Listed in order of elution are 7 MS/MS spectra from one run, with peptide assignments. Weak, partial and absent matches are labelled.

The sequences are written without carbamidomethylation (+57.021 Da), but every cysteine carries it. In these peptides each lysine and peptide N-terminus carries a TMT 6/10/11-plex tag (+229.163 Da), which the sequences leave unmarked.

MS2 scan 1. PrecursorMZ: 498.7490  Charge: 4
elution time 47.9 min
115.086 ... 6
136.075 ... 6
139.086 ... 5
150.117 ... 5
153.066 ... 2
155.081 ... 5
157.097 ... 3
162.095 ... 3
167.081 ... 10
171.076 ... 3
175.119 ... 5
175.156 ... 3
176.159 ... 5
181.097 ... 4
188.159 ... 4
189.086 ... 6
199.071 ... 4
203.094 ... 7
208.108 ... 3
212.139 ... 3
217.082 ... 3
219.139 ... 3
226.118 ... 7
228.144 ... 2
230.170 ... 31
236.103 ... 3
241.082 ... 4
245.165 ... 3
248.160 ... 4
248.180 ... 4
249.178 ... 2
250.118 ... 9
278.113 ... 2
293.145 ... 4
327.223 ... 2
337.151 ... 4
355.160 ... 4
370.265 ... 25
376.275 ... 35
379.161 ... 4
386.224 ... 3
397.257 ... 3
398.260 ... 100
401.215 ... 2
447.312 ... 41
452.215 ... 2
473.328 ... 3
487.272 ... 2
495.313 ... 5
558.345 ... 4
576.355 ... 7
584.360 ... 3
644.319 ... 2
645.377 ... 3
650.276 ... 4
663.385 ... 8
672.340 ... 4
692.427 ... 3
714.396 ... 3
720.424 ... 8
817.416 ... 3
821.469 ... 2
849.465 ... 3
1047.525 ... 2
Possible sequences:
* PAPPQEES[Phospho]PSSEAK [high]
* PAPPQEESPS[Phospho]SEAK [very low]
The peaks do not settle the modification site.
Formula: C77[13C]8H137N18[15N]2O32P
Peak labels, assuming the first: int. SE-28 at 189.086 | int. SE-18 at 199.071 | int. SE at 217.082 | int. PQ at 226.118 | cleaved tag at 230.170 | b1 at 327.223 | int. PQE-18 at 337.151 | int. PQE at 355.160 | a2 at 370.265 | y1 at 376.275 | b2 at 398.260 | y2 at 447.312 | int. PPQE at 452.215 | b3 at 495.313 | y3-18 at 558.345 | y3 at 576.355 | y4-18 at 645.377 | y4 at 663.385 | a5 at 692.427 | b5 at 720.424 | a6 at 821.469 | b6 at 849.465 | b8-98 at 1047.525

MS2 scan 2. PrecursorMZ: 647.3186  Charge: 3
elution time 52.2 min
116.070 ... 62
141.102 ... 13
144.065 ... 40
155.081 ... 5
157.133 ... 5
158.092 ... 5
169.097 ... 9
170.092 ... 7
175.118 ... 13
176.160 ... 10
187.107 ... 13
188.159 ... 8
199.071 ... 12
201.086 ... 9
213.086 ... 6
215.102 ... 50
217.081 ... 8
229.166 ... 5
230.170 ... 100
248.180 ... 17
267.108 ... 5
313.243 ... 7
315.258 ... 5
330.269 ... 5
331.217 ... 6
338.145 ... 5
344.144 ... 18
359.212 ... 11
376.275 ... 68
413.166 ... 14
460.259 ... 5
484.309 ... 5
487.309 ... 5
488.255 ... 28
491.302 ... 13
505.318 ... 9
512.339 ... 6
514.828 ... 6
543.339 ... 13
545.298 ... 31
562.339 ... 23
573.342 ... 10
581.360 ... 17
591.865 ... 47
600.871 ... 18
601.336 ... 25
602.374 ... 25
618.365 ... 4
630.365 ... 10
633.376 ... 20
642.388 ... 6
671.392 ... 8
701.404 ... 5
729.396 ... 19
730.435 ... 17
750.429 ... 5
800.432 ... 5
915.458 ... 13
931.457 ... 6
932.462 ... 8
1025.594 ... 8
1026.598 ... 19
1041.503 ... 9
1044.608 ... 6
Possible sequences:
* EELQAN[Deamidated]GS[Phospho]APAADK [high]
Formula: C73[13C]8H133N18[15N]2O32P
Peak labels: cleaved tag at 230.170 | a1 at 331.217 | b1 at 359.212 | y1 at 376.275 | a2 at 460.259 | b2 at 488.255 | y2 at 491.302 | y3 at 562.339 | a3 at 573.342 | b3 at 601.336 | y4 at 633.376 | a4 at 701.404 | b4 at 729.396 | y5 at 730.435 | b5 at 800.432 | b6 at 915.458 | b8-98 at 1041.503

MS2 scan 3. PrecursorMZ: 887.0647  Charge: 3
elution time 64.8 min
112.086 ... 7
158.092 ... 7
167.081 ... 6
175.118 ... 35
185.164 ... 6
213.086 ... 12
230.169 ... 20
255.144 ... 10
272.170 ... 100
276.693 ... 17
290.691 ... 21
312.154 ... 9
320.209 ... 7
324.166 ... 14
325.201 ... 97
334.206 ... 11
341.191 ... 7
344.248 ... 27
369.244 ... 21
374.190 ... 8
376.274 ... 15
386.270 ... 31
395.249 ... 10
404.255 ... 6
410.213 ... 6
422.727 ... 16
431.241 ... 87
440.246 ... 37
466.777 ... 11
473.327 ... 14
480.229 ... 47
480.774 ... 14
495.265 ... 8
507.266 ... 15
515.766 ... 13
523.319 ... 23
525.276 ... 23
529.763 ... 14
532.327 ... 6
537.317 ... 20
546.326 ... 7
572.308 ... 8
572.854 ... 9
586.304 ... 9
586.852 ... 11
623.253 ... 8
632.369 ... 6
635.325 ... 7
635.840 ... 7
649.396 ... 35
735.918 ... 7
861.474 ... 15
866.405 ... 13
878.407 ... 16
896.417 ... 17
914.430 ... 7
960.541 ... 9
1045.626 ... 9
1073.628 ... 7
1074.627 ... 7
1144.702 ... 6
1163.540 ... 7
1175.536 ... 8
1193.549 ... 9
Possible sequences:
* RPPS[Phospho]PDVIVLS[Phospho]DNEQPSS[Phospho]PR [very high]
Formula: C101[13C]4H175N29[15N]O44P3
Peak labels: imm R-17 at 112.086 | y1-17 at 158.092 | y1 at 175.118 | int. PD at 213.086 | cleaved tag at 230.169 | y2-17 at 255.144 | y2 at 272.170 | b3^2 at 290.691 | int. PDV at 312.154 | b4-98^2 at 325.201 | y3-98 at 341.191 | b4^2 at 374.190 | b1 at 386.270 | b6-98^2 at 431.241 | b6^2 at 480.229 | b7-98^2 at 480.774 | y5-98 at 525.276 | b7^2 at 529.763 | b8-98^2 at 537.317 | b8^2 at 586.304 | b9-98^2 at 586.852 | y5 at 623.253 | b9^2 at 635.840 | b4-98 at 649.396 | b6-98 at 861.474 | y8-98 at 896.417 | b7-98 at 960.541 | b8-98 at 1073.628 | b8-98 13C at 1074.627

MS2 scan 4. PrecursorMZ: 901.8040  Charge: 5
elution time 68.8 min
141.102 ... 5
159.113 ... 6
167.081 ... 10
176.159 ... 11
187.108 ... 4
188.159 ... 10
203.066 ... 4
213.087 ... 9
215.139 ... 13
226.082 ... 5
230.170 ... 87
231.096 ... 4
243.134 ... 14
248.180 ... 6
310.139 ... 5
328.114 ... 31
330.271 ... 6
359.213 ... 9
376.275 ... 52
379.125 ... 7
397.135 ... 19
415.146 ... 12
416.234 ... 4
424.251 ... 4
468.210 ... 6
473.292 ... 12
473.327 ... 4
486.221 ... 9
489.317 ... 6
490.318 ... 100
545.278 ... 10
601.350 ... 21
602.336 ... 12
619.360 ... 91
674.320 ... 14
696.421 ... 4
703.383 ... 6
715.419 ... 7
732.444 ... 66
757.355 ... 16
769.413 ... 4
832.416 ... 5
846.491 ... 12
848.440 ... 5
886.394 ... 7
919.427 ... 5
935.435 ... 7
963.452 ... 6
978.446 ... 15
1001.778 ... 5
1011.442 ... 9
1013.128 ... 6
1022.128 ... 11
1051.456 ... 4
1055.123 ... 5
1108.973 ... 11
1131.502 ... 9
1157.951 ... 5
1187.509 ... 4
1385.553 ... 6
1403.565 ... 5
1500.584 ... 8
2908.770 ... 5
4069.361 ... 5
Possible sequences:
* EGEET[Phospho]EGSEEDDKENDKTEEMPNDS[Phospho]VLENK picked at isotope +2 [very low]
* EGEET[Phospho]EGSEEDDKENDKT[Phospho]EEMPNDSVLENK picked at isotope +2 [very low]
* EGEETEGS[Phospho]EEDDKENDKTEEMPNDS[Phospho]VLENK picked at isotope +2 [very low]
* EGEETEGS[Phospho]EEDDKENDKT[Phospho]EEMPNDSVLENK picked at isotope +2 [very low]
The peaks do not settle the modification site.
Peak labels, assuming the first: int. TE-18 at 213.087 | int. LE-28 at 215.139 | cleaved tag at 230.170 | int. TE at 231.096 | int. LE at 243.134 | b1 at 359.213 | y1 at 376.275 | b2 at 416.234 | y2-17 at 473.292 | y2 at 490.318 | b3 at 545.278 | y3-18 at 601.350 | y3-17 at 602.336 | y3 at 619.360 | b4 at 674.320 | int. DKTE at 703.383 | y4-17 at 715.419 | y4 at 732.444 | b5-98 at 757.355 | b6-98 at 886.394 | b16-17^2 at 1157.951 | b11-98 at 1403.565

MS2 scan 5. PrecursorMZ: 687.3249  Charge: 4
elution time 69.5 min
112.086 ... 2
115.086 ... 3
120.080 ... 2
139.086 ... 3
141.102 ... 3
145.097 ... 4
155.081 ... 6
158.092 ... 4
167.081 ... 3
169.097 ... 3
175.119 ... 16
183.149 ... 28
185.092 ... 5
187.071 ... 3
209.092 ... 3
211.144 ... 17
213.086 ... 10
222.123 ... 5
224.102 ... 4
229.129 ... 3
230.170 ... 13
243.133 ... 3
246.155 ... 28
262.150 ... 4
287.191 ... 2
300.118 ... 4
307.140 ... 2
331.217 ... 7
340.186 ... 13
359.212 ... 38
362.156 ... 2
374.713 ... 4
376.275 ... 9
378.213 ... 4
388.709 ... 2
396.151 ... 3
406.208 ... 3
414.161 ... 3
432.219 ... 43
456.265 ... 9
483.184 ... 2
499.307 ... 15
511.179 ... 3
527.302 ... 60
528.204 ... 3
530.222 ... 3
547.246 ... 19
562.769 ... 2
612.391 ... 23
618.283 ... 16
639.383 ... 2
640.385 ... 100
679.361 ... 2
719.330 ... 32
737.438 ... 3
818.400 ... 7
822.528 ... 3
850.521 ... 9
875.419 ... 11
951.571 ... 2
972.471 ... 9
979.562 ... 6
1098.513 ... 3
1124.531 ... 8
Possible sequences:
* EPALPLEPDS[Phospho]GGNTSPGVTAN[Deamidated]GEAR [high]
Formula: C109[13C]4H182N30[15N]O46P
Peak labels: imm R-17 at 112.086 | int. PA-28 at 141.102 | int. PG at 155.081 | y1-17 at 158.092 | int. SP-18 at 167.081 | int. PA at 169.097 | y1 at 175.119 | int. LP-28 at 183.149 | int. SP at 185.092 | int. AN[Deamidated] at 187.071 | int. LP at 211.144 | int. PD at 213.086 | y2-17 at 229.129 | cleaved tag at 230.170 | int. LE at 243.133 | y2 at 246.155 | a1 at 331.217 | int. PLE at 340.186 | b1 at 359.212 | y4 at 432.219 | b2 at 456.265 | a3 at 499.307 | b3 at 527.302 | y5-17 at 530.222 | y5 at 547.246 | a4 at 612.391 | y6 at 618.283 | b4 at 640.385 | y7 at 719.330 | b5 at 737.438 | y8 at 818.400 | a6 at 822.528 | b6 at 850.521 | y9 at 875.419 | a7 at 951.571 | y10 at 972.471 | b7 at 979.562

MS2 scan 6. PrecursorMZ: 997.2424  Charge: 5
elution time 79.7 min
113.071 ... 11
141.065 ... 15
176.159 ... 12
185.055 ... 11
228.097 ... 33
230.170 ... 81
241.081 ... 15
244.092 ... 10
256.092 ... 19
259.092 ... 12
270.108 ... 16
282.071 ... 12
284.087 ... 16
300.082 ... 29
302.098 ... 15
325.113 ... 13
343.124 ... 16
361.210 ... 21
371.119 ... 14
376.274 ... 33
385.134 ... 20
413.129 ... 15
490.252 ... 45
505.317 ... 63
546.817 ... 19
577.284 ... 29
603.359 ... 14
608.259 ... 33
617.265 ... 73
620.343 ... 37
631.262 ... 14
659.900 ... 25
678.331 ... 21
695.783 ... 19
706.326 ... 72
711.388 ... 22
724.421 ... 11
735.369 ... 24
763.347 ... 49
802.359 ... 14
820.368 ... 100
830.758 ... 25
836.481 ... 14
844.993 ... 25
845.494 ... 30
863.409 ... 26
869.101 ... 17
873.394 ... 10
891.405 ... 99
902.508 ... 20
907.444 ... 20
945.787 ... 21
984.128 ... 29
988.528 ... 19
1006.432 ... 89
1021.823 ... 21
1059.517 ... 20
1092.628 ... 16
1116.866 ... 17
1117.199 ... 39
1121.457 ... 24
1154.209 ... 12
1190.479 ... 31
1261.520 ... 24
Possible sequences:
* M[Oxidation]ES[Phospho]EGGADDSAEEGDLLDDDDNEDRGDDQLELIKDDEK picked at isotope +1 [moderate]
* M[Oxidation]ES[Phospho]EGGADDSAEEGDLLDDDDN[Deamidated]EDRGDDQLELIKDDEK [very low]
* M[Oxidation]ESEGGADDS[Phospho]AEEGDLLDDDDNEDRGDDQLELIKDDEK picked at isotope +1 [very low]
Peak labels, assuming the first: cleaved tag at 230.170 | int. EGG at 244.092 | int. ADD at 302.098 | y1 at 376.274 | y2 at 505.317 | y5^2 at 546.817 | y6^2 at 603.359 | y3 at 620.343 | y7^2 at 659.900 | y14^3 at 711.388 | y8^2 at 724.421 | y4 at 735.369 | y17^3 at 830.758 | y10-17^2 at 836.481 | y10^2 at 844.993 | y10^2 13C at 845.494 | y18^3 at 869.101 | y11^2 at 902.508 | y19^3 at 907.444 | y20^3 at 945.787 | y21^3 at 984.128 | y13^2 at 988.528 | y22^3 at 1021.823 | y23^3 at 1059.517 | y5 at 1092.628 | y25^3 at 1116.866 | y25^3 13C at 1117.199

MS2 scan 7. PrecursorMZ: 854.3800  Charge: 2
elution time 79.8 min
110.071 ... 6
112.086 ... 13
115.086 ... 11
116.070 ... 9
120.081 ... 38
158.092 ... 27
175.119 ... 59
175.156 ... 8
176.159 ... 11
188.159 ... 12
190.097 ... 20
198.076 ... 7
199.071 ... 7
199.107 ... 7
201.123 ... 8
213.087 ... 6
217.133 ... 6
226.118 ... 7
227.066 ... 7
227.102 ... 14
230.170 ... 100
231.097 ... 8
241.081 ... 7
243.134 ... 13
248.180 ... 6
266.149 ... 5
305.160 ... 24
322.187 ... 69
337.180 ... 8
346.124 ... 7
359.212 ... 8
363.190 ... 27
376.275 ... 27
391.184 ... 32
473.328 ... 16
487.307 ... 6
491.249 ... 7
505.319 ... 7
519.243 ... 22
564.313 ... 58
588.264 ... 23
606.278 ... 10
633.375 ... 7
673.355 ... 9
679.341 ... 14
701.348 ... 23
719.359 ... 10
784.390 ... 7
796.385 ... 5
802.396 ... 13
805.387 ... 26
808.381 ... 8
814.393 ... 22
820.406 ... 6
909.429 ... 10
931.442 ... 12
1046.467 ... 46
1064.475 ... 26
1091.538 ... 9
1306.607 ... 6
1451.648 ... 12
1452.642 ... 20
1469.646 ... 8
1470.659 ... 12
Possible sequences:
* CQ[Deamidated]S[Phospho]LTEDLEFR [high]
Formula: C66[13C]4H112N16[15N]O28PS
Peak labels: imm R-17 at 112.086 | imm F at 120.081 | y1-17 at 158.092 | y1 at 175.119 | int. TE-18 at 213.087 | cleaved tag at 230.170 | int. TE at 231.097 | int. LE at 243.134 | y2-17 at 305.160 | y2 at 322.187 | int. TED at 346.124 | a2 at 491.249 | b2 at 519.243 | y4 at 564.313 | b3-98 at 588.264 | y5 at 679.341 | b4-98 at 701.348 | b5-98 at 802.396 | parent-98^2 at 805.387 | y6 at 808.381 | y7 at 909.429 | b6-98 at 931.442 | b7-98 at 1046.467 | y9-98 at 1091.538

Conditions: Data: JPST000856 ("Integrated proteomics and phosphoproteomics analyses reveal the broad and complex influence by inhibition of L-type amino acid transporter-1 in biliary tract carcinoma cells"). Sample origin: Homo sapiens. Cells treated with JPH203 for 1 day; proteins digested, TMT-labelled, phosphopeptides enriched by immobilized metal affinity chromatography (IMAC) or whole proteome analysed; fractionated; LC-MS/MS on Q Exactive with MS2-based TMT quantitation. The sample: strain: KKU-213; material: biliary tract cancer cells; extract: IMAC phosphopeptide enrichment. Cleavage enzyme: trypsin. The mass spectrometer used for acquisition was Q Exactive.